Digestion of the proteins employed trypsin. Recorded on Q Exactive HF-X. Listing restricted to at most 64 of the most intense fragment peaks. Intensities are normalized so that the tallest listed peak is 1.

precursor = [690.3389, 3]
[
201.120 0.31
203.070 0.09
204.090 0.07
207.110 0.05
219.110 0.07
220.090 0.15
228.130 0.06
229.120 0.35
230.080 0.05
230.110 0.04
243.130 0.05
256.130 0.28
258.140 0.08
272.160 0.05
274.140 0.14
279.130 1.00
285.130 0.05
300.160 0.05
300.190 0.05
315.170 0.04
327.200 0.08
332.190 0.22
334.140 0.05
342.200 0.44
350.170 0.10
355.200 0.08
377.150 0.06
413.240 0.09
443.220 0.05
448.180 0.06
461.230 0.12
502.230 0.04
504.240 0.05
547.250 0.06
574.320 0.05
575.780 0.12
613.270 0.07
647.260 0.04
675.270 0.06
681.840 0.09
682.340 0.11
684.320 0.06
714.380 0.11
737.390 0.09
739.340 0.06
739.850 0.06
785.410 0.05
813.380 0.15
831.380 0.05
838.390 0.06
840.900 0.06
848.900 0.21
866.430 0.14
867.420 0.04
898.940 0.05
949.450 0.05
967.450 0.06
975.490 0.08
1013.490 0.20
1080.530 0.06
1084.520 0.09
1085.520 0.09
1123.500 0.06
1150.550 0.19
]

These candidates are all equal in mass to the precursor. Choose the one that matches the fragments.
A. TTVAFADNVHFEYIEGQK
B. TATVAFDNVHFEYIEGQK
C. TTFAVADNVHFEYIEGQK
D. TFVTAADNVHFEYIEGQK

(B)

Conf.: firm
Assignments:
256.130: b(3)-H2O
258.140: y(2)-NH3
272.160: ATV internal
274.140: b(3)
315.170: y(3)-NH3
332.190: y(3)
334.140: AFD internal
355.200: b(4)-H2O
443.220: y(4)-H2O
448.180: AFDN internal
461.230: y(4)
574.320: y(5)
575.780: y(9)++
682.340: y(11)++
737.390: y(6)
739.340: b(13)-H2O++
739.850: y(12)++
813.380: y(13)++
848.900: y(14)++
866.430: y(7)
975.490: y(17)-H2O++
1013.490: y(8)
1150.550: y(9)